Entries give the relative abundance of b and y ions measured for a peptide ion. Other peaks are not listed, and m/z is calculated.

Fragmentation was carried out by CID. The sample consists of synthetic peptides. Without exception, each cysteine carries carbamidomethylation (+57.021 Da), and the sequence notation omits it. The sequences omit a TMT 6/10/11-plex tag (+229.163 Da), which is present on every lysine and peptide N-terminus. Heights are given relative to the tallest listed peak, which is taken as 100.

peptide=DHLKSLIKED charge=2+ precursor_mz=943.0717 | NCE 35
345.197, 11 (b1)
482.256, 4 (b2)
576.861, 3 (b6^2+)
595.340, 5 (b3)
620.345, 16 (y3)
633.403, 3 (b7^2+)
645.905, 3 (y7^2+)
702.447, 7 (y8^2+)
733.429, 10 (y4)
770.977, 100 (y9^2+)
812.032, 22 (b8^2+)
846.513, 7 (y5)
876.553, 46 (b9^2+)
933.545, 25 (y6)
952.598, 7 (b4)
1039.630, 3 (b5)
1152.714, 7 (b6)
1265.798, 12 (b7)
1290.803, 9 (y7)
1403.887, 4 (y8)
1540.946, 12 (y9)

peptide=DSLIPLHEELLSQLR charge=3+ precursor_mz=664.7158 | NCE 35
288.203, 1 (y2)
345.197, 3 (b1)
365.235, 1 (y6^2+)
416.262, 10 (y3)
432.229, 4 (b2)
503.294, 100 (y4)
545.313, 40 (b3)
562.807, 73 (y9^2+)
567.821, 64 (b8^2+)
616.378, 42 (y5)
619.349, 3 (y10^2+)
632.343, 62 (b9^2+)
658.397, 87 (b4)
688.885, 88 (b10^2+)
724.417, 5 (y12^2+)
729.462, 33 (y6)
745.427, 29 (b11^2+)
755.450, 7 (b5)
788.943, 9 (b12^2+)
852.972, 6 (b13^2+)
858.504, 55 (y7)
868.534, 68 (b6)
987.547, 73 (y8)
1005.593, 5 (b7)
1124.606, 19 (y9)
1237.690, 2 (y10)
1334.743, 3 (y11)

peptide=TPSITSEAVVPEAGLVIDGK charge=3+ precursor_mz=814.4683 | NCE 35
331.218, 1 (b1)
376.276, 9 (y1)
433.297, 43 (y2)
515.303, 1 (b3)
548.324, 39 (y3)
614.361, 44 (y10^2+)
628.387, 6 (b4)
661.408, 55 (y4)
663.895, 7 (y11^2+)
713.429, 1 (y12^2+)
729.434, 7 (b5)
748.948, 1 (y13^2+)
760.477, 23 (y5)
873.561, 6 (y6)
930.582, 17 (y7)
945.509, 3 (b7)
1001.619, 2 (y8)
1016.546, 9 (b8)
1115.615, 20 (b9)
1214.683, 100 (b10)
1227.715, 40 (y10)
1326.783, 2 (y11)

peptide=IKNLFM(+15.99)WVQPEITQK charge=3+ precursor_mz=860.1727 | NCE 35
343.254, 2 (b1)
376.276, 11 (y1)
464.323, 4 (b4^2+)
472.784, 16 (y6^2+)
504.334, 7 (y2)
536.814, 2 (y7^2+)
537.857, 7 (b5^2+)
586.348, 1 (y8^2+)
605.382, 18 (y3)
611.375, 10 (b6^2+)
679.388, 1 (y9^2+)
704.415, 20 (b7^2+)
718.466, 10 (y4)
752.905, 5 (y10^2+)
753.949, 39 (b8^2+)
814.555, 1 (b3)
817.978, 100 (b9^2+)
826.439, 2 (y11^2+)
847.509, 4 (y5)
927.639, 2 (b4)
931.026, 10 (b11^2+)
944.561, 93 (y6)
987.568, 12 (b12^2+)
1038.092, 4 (b13^2+)
1072.620, 26 (y7)
1074.708, 6 (b5)
1118.632, 3 (y14^2+)
1171.688, 9 (y8)
1221.743, 3 (b6)
1357.768, 3 (y9)
1407.822, 1 (b7)
1504.803, 1 (y10)
1506.891, 7 (b8)
1634.949, 6 (b9)

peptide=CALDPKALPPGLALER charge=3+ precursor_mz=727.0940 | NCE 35
572.333, 1 (b6^2+)
607.852, 2 (b7^2+)
658.388, 1 (y6)
664.394, 6 (b8^2+)
689.349, 44 (b4)
712.920, 1 (b9^2+)
745.966, 100 (y12^2+)
852.494, 7 (y8)
882.018, 1 (b13^2+)
965.578, 1 (y9)
1003.081, 2 (b15^2+)
1036.615, 1 (y10)

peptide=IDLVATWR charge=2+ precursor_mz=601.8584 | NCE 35
175.119, 5 (y1)
316.679, 2 (y5^2+)
343.254, 18 (b1)
361.198, 6 (y2)
458.281, 100 (b2)
462.246, 4 (y3)
533.283, 11 (y4)
571.365, 23 (b3)
632.352, 11 (y5)
670.434, 35 (b4)
741.471, 34 (b5)
745.436, 89 (y6)
842.518, 40 (b6)
860.462, 44 (y7)
1028.598, 8 (b7)

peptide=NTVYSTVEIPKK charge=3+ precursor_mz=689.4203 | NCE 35
344.213, 7 (b1)
376.276, 15 (y1)
415.797, 51 (y3^2+)
445.261, 13 (b2)
472.339, 47 (y4^2+)
536.860, 14 (y5^2+)
544.329, 29 (b3)
586.394, 10 (y6^2+)
636.918, 13 (y7^2+)
680.434, 7 (y8^2+)
707.393, 17 (b4)
733.534, 5 (y2)
761.966, 19 (y9^2+)
794.425, 10 (b5)
811.500, 15 (y10^2+)
830.586, 100 (y3)
845.993, 12 (b11^2+)
862.024, 15 (y11^2+)
895.472, 14 (b6)
943.670, 12 (y4)
994.541, 8 (b7)
1072.713, 11 (y5)
1123.583, 40 (b8)
1171.781, 3 (y6)
1236.667, 15 (b9)
1272.829, 1 (y7)
1359.861, 1 (y8)